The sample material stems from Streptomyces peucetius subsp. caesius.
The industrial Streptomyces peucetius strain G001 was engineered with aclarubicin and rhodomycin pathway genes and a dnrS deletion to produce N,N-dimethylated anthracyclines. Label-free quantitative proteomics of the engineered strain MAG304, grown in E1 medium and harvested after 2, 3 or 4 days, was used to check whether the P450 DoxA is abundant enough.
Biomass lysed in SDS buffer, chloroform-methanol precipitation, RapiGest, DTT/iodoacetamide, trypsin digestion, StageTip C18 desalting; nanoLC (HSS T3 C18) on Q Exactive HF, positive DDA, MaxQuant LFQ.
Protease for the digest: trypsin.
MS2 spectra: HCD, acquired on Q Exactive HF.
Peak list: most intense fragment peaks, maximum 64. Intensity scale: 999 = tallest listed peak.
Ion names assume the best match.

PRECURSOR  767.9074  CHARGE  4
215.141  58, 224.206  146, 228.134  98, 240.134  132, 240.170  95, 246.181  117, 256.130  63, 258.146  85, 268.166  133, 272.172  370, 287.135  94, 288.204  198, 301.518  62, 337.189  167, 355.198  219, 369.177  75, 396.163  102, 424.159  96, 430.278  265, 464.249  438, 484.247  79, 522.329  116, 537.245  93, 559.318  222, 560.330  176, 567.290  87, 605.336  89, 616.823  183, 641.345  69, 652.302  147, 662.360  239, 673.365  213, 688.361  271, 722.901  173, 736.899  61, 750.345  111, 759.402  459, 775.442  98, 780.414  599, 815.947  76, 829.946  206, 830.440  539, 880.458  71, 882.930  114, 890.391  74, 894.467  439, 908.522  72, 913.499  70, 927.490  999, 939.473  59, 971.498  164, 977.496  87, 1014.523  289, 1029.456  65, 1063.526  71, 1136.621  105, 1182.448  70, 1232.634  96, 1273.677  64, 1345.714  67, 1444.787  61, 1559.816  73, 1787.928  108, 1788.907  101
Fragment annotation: 288.20 is y2 | 430.28 is y4 | 559.32 is y5 | 688.36 is y6 | 759.40 is y7 | 830.44 is y8 | 927.49 is y9 | 464.25 is y9++ | 1014.52 is y10 | 641.35 is y13++ | 287.14 is b3 | 652.30 is b6 | 567.29 is b10++ | 1232.63 is b11 | 616.82 is b11++ | 1345.71 is b12 | 673.37 is b12++ | 1444.79 is b13 | 722.90 is b13++ | 1559.82 is b14 | 780.41 is b14++ | 829.95 is b15++ | 1787.93 is b16 | 894.47 is b16++ | 971.50 is b18++ | 880.46 is b25+++ | 369.18 is b4-NH3 | 228.13 is int. QV | 240.13 is int. PAA | 256.13 is int. SPA | 258.15 is int. GLS | 268.17 is int. PGL | 355.20 is int. PGLS
First choice: SAQVEHPDRLVLVDVEPGLSPAAEEAALR [confident, 99%]
Mods: none
Chemical formula: C133H218N38O45
Calculated monoisotopic mass: 3067.5938 Da
Mass error: +2.2 ppm
Bond coverage: 18 of 28
Order taken from the database: S1-Q3, V4-H6, P7-L10, P17-G18, L28-R29